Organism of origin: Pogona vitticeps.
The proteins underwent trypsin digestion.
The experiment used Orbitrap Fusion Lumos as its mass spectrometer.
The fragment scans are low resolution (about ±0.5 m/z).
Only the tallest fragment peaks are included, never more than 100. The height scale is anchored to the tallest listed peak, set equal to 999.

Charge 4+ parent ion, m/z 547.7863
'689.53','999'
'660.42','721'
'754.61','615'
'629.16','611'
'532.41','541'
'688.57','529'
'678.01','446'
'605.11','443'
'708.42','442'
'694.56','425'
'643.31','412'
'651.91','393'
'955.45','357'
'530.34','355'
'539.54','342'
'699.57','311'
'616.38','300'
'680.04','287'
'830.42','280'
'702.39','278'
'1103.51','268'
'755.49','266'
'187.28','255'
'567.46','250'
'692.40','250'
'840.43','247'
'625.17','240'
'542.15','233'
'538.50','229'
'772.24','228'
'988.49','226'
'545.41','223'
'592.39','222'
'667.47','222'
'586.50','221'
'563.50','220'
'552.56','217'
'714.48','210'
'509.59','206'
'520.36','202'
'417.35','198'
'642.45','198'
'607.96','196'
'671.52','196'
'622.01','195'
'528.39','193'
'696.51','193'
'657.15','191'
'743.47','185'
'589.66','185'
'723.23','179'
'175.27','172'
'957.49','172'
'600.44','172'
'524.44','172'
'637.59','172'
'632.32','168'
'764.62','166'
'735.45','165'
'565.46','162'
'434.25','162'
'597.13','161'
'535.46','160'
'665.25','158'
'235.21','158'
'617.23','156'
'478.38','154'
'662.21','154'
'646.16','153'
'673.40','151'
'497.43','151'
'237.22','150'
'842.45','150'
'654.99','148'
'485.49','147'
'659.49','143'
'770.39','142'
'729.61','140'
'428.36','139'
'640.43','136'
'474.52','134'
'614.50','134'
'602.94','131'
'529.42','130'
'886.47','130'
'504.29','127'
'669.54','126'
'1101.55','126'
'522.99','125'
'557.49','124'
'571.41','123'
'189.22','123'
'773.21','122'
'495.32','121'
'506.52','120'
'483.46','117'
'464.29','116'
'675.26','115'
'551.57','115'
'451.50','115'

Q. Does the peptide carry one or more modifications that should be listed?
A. No, none.

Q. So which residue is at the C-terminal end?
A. Arginine, symbol R.

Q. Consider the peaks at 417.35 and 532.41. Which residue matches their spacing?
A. Spacing 115.06 -> aspartate (D), residue mass 115.03.

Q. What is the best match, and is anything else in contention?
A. TSDREIQGTKDALIQDLER [almost certain]

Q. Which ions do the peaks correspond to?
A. 175.27 y1 | 189.22 b2 | 417.35 y3 | 532.41 y4 | 616.38 b11(2+) | 629.16 b17(3+) or y16(3+) | 660.42 y5 | 680.04 y12(2+) | 699.57 b13-H2O(2+) | 702.39 b6 | 708.42 b13(2+) | 830.42 b7 | 886.47 y7 or b16(2+) | 957.49 y8 | 988.49 b9